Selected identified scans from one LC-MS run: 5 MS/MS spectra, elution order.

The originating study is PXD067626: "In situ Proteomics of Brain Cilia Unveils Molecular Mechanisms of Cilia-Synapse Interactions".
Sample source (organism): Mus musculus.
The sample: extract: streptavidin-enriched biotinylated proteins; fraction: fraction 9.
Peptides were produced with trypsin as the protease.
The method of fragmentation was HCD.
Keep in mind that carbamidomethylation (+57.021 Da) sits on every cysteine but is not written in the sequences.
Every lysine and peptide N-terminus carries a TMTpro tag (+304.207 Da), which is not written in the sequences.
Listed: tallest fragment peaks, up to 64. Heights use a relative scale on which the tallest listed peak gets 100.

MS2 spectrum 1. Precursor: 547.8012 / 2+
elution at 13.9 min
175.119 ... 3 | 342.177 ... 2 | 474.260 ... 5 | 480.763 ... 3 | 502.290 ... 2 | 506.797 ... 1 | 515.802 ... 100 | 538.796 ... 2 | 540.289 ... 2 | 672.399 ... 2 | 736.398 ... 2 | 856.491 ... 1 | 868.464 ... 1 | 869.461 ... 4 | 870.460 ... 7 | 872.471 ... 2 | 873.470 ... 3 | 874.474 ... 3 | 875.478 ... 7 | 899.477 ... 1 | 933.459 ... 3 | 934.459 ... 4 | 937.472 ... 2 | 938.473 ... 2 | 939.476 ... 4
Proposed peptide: M(+15.99)LGNPSR
Probability: 90%
Assigned peaks:
175.119 ... 3 [y1] | 342.177 ... 2 [y3-NH3] | 474.260 ... 5 [?] | 480.763 ... 3 [?] | 502.290 ... 2 [?] | 506.797 ... 1 [?] | 515.802 ... 100 [p-CH4SO(2+)] | 538.796 ... 2 [p-H2O(2+)] | 540.289 ... 2 [?] | 672.399 ... 2 [b4-CH4SO] | 736.398 ... 2 [b4] | 856.491 ... 1 [?] | 868.464 ... 1 [?] | 869.461 ... 4 [?] | 870.460 ... 7 [?] | 872.471 ... 2 [?] | 873.470 ... 3 [?] | 874.474 ... 3 [?] | 875.478 ... 7 [?] | 899.477 ... 1 [?] | 933.459 ... 3 [?] | 934.459 ... 4 [?] | 937.472 ... 2 [?] | 938.473 ... 2 [?] | 939.476 ... 4 [?]

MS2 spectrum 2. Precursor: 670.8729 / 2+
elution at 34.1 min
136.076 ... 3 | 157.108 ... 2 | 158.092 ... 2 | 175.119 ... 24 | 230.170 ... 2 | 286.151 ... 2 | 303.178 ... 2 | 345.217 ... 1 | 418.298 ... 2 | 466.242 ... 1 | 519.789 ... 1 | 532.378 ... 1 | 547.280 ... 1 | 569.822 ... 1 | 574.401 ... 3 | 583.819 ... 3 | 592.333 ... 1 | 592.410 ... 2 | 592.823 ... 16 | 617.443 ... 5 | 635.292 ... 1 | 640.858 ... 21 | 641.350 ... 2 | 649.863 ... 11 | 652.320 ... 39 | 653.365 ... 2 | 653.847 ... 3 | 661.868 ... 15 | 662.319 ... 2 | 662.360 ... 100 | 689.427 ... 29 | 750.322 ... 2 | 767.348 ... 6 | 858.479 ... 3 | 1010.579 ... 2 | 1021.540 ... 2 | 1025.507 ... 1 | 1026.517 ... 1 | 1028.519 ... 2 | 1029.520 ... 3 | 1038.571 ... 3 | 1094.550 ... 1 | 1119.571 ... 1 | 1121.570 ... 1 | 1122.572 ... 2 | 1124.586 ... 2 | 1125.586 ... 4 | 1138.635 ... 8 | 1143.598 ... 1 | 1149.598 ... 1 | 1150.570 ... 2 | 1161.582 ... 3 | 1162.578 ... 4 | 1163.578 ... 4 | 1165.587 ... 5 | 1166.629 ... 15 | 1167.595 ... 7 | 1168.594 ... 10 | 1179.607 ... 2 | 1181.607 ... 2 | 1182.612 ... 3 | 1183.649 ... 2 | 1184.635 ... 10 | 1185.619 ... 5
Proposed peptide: IRDWYQR
Probability: 99%
Assigned peaks:
136.076 ... 3 [Imm-Y] | 157.108 ... 2 [y1-H2O] | 158.092 ... 2 [y1-NH3] | 175.119 ... 24 [y1] | 230.170 ... 2 [?] | 286.151 ... 2 [y2-NH3] | 303.178 ... 2 [y2] | 345.217 ... 1 [?] | 418.298 ... 2 [b1] | 466.242 ... 1 [y3] | 519.789 ... 1 [b5(2+)] | 532.378 ... 1 [?] | 547.280 ... 1 [?] | 569.822 ... 1 [?] | 574.401 ... 3 [b2] | 583.819 ... 3 [b6(2+)] | 592.333 ... 1 [?] | 592.410 ... 2 [?] | 592.823 ... 16 [?] | 617.443 ... 5 [?] | 635.292 ... 1 [y4-NH3] | 640.858 ... 21 [?] | 641.350 ... 2 [?] | 649.863 ... 11 [?] | 652.320 ... 39 [y4] | 653.365 ... 2 [?] | 653.847 ... 3 [?] | 661.868 ... 15 [p-H2O(2+)] | 662.319 ... 2 [?] | 662.360 ... 100 [p-NH3(2+)] | 689.427 ... 29 [b3] | 750.322 ... 2 [y5-NH3] | 767.348 ... 6 [y5] | 858.479 ... 3 [b4-NH3] | 1010.579 ... 2 [a5] | 1021.540 ... 2 [b5-NH3] | 1025.507 ... 1 [?] | 1026.517 ... 1 [?] | 1028.519 ... 2 [?] | 1029.520 ... 3 [?] | 1038.571 ... 3 [b5] | 1094.550 ... 1 [?] | 1119.571 ... 1 [?] | 1121.570 ... 1 [?] | 1122.572 ... 2 [?] | 1124.586 ... 2 [?] | 1125.586 ... 4 [?] | 1138.635 ... 8 [a6] | 1143.598 ... 1 [?] | 1149.598 ... 1 [b6-NH3] | 1150.570 ... 2 [?] | 1161.582 ... 3 [?] | 1162.578 ... 4 [?] | 1163.578 ... 4 [?] | 1165.587 ... 5 [?] | 1166.629 ... 15 [b6] | 1167.595 ... 7 [?] | 1168.594 ... 10 [?] | 1179.607 ... 2 [?] | 1181.607 ... 2 [?] | 1182.612 ... 3 [?] | 1183.649 ... 2 [?] | 1184.635 ... 10 [?] | 1185.619 ... 5 [?]

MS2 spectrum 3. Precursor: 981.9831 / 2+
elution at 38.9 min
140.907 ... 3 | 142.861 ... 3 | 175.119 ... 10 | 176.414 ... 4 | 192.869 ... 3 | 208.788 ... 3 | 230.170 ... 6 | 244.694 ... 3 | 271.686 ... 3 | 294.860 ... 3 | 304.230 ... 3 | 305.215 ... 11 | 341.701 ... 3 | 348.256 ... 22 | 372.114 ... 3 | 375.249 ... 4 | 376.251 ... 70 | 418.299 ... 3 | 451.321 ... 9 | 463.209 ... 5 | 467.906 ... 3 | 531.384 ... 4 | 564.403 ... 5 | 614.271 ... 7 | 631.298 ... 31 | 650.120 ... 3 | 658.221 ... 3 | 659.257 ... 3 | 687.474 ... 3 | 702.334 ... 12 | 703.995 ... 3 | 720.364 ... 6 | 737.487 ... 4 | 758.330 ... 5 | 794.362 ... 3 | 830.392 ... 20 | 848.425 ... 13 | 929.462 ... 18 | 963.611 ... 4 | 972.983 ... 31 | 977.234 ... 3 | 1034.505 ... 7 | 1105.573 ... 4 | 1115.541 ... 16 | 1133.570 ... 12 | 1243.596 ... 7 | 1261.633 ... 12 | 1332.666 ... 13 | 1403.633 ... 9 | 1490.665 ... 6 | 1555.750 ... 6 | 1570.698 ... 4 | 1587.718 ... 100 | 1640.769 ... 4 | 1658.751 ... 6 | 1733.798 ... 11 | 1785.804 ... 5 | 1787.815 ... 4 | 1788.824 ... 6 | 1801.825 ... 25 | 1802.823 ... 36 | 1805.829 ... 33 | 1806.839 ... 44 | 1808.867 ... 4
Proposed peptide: APSCQWVQAPACQR
Probability: 99%
Assigned peaks:
140.907 ... 3 [?] | 142.861 ... 3 [?] | 175.119 ... 10 [y1] | 176.414 ... 4 [?] | 192.869 ... 3 [?] | 208.788 ... 3 [?] | 230.170 ... 6 [?] | 244.694 ... 3 [?] | 271.686 ... 3 [?] | 294.860 ... 3 [?] | 304.230 ... 3 [?] | 305.215 ... 11 [whole tag] | 341.701 ... 3 [?] | 348.256 ... 22 [a1] | 372.114 ... 3 [?] | 375.249 ... 4 [?] | 376.251 ... 70 [b1] | 418.299 ... 3 [?] | 451.321 ... 9 [?] | 463.209 ... 5 [y3] | 467.906 ... 3 [?] | 531.384 ... 4 [?] | 564.403 ... 5 [?] | 614.271 ... 7 [y5-NH3] | 631.298 ... 31 [y5] | 650.120 ... 3 [?] | 658.221 ... 3 [?] | 659.257 ... 3 [internal PSCQW] | 687.474 ... 3 [?] | 702.334 ... 12 [y6] | 703.995 ... 3 [?] | 720.364 ... 6 [b4] | 737.487 ... 4 [?] | 758.330 ... 5 [internal PSCQWV] | 794.362 ... 3 [y13(2+)] | 830.392 ... 20 [y7] | 848.425 ... 13 [b5] | 929.462 ... 18 [y8] | 963.611 ... 4 [?] | 972.983 ... 31 [p-H2O(2+)] | 977.234 ... 3 [?] | 1034.505 ... 7 [b6] | 1105.573 ... 4 [a7] | 1115.541 ... 16 [y9] | 1133.570 ... 12 [b7] | 1243.596 ... 7 [y10] | 1261.633 ... 12 [b8] | 1332.666 ... 13 [b9] | 1403.633 ... 9 [y11] | 1490.665 ... 6 [y12] | 1555.750 ... 6 [?] | 1570.698 ... 4 [y13-NH3] | 1587.718 ... 100 [y13] | 1640.769 ... 4 [?] | 1658.751 ... 6 [?] | 1733.798 ... 11 [?] | 1785.804 ... 5 [?] | 1787.815 ... 4 [?] | 1788.824 ... 6 [?] | 1801.825 ... 25 [?] | 1802.823 ... 36 [?] | 1805.829 ... 33 [?] | 1806.839 ... 44 [?] | 1808.867 ... 4 [?]

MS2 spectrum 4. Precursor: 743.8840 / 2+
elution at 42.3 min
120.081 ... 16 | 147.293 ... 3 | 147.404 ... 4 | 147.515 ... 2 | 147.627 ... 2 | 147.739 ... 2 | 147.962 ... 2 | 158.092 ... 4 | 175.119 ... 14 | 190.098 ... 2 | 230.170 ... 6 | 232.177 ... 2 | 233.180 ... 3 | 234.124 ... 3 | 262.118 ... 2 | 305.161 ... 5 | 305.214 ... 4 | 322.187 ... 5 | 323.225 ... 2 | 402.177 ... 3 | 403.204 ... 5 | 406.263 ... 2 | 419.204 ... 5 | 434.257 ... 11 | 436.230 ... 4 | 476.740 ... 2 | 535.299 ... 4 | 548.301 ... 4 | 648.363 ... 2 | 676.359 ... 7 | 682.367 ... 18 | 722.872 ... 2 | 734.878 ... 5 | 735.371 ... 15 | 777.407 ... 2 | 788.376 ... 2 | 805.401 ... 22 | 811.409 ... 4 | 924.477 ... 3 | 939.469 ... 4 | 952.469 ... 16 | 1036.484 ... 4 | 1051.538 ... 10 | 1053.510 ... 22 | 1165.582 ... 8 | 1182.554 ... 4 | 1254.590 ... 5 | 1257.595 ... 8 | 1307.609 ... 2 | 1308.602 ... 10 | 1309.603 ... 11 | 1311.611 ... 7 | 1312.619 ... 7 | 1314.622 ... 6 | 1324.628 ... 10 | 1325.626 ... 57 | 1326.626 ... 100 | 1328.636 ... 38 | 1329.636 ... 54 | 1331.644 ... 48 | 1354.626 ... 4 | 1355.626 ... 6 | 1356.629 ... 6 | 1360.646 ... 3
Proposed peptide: ENQEFVNFR
Probability: 99%
Assigned peaks:
120.081 ... 16 [Imm-F] | 147.293 ... 3 [?] | 147.404 ... 4 [?] | 147.515 ... 2 [?] | 147.627 ... 2 [?] | 147.739 ... 2 [?] | 147.962 ... 2 [?] | 158.092 ... 4 [y1-NH3] | 175.119 ... 14 [y1] | 190.098 ... 2 [?] | 230.170 ... 6 [?] | 232.177 ... 2 [?] | 233.180 ... 3 [?] | 234.124 ... 3 [?] | 262.118 ... 2 [?] | 305.161 ... 5 [y2-NH3] | 305.214 ... 4 [whole tag] | 322.187 ... 5 [y2] | 323.225 ... 2 [?] | 402.177 ... 3 [?] | 403.204 ... 5 [?] | 406.263 ... 2 [a1] | 419.204 ... 5 [y3-NH3] | 434.257 ... 11 [b1] | 436.230 ... 4 [y3] | 476.740 ... 2 [?] | 535.299 ... 4 [y4] | 548.301 ... 4 [b2] | 648.363 ... 2 [a3] | 676.359 ... 7 [b3] | 682.367 ... 18 [y5] | 722.872 ... 2 [?] | 734.878 ... 5 [p-H2O(2+)] | 735.371 ... 15 [p-NH3(2+)] | 777.407 ... 2 [a4] | 788.376 ... 2 [b4-NH3] | 805.401 ... 22 [b4] | 811.409 ... 4 [y6] | 924.477 ... 3 [a5] | 939.469 ... 4 [y7] | 952.469 ... 16 [b5] | 1036.484 ... 4 [y8-NH3] | 1051.538 ... 10 [b6] | 1053.510 ... 22 [y8] | 1165.582 ... 8 [b7] | 1182.554 ... 4 [?] | 1254.590 ... 5 [?] | 1257.595 ... 8 [?] | 1307.609 ... 2 [?] | 1308.602 ... 10 [?] | 1309.603 ... 11 [?] | 1311.611 ... 7 [?] | 1312.619 ... 7 [?] | 1314.622 ... 6 [?] | 1324.628 ... 10 [?] | 1325.626 ... 57 [?] | 1326.626 ... 100 [?] | 1328.636 ... 38 [?] | 1329.636 ... 54 [?] | 1331.644 ... 48 [?] | 1354.626 ... 4 [?] | 1355.626 ... 6 [?] | 1356.629 ... 6 [?] | 1360.646 ... 3 [?]

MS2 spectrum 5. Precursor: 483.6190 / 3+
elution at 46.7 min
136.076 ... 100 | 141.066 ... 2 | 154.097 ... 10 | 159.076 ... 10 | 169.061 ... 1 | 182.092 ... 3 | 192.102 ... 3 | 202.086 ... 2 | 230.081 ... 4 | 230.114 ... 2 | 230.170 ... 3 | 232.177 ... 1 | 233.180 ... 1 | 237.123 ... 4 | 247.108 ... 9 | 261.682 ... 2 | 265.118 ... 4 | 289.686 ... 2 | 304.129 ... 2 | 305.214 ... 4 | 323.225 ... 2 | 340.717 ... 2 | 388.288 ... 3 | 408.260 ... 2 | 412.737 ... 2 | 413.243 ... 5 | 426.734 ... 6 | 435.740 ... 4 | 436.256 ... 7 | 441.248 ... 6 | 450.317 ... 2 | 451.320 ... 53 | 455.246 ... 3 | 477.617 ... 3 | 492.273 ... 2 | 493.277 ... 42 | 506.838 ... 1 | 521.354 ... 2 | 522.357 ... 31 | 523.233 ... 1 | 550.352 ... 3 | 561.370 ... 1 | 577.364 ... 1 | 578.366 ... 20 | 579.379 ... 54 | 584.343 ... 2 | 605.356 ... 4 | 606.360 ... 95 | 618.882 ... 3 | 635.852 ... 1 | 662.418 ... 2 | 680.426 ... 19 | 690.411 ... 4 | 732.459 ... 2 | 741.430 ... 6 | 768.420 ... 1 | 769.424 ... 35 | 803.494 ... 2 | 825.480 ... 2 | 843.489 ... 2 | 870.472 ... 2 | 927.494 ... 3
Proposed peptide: MGIYTGAK
Probability: 99%
Assigned peaks:
136.076 ... 100 [Imm-Y] | 141.066 ... 2 [internal TG-H2O] | 154.097 ... 10 [?] | 159.076 ... 10 [internal TG] | 169.061 ... 1 [?] | 182.092 ... 3 [?] | 192.102 ... 3 [?] | 202.086 ... 2 [?] | 230.081 ... 4 [?] | 230.114 ... 2 [internal TGA] | 230.170 ... 3 [?] | 232.177 ... 1 [?] | 233.180 ... 1 [?] | 237.123 ... 4 [internal YT-CO] | 247.108 ... 9 [internal YT-H2O] | 261.682 ... 2 [y2(2+)] | 265.118 ... 4 [internal YT] | 289.686 ... 2 [?] | 304.129 ... 2 [?] | 305.214 ... 4 [whole tag] | 323.225 ... 2 [?] | 340.717 ... 2 [y4(2+)] | 388.288 ... 3 [?] | 408.260 ... 2 [a1] | 412.737 ... 2 [?] | 413.243 ... 5 [y5-H2O(2+)] | 426.734 ... 6 [?] | 435.740 ... 4 [?] | 436.256 ... 7 [b1] | 441.248 ... 6 [?] | 450.317 ... 2 [?] | 451.320 ... 53 [y1] | 455.246 ... 3 [?] | 477.617 ... 3 [p-H2O(3+)] | 492.273 ... 2 [?] | 493.277 ... 42 [b2] | 506.838 ... 1 [?] | 521.354 ... 2 [?] | 522.357 ... 31 [y2] | 523.233 ... 1 [?] | 550.352 ... 3 [?] | 561.370 ... 1 [y3-H2O] | 577.364 ... 1 [?] | 578.366 ... 20 [a3] | 579.379 ... 54 [y3] | 584.343 ... 2 [?] | 605.356 ... 4 [?] | 606.360 ... 95 [b3] | 618.882 ... 3 [?] | 635.852 ... 1 [?] | 662.418 ... 2 [y4-H2O] | 680.426 ... 19 [y4] | 690.411 ... 4 [?] | 732.459 ... 2 [?] | 741.430 ... 6 [a4] | 768.420 ... 1 [?] | 769.424 ... 35 [b4] | 803.494 ... 2 [?] | 825.480 ... 2 [y5-H2O] | 843.489 ... 2 [y5] | 870.472 ... 2 [b5] | 927.494 ... 3 [b6]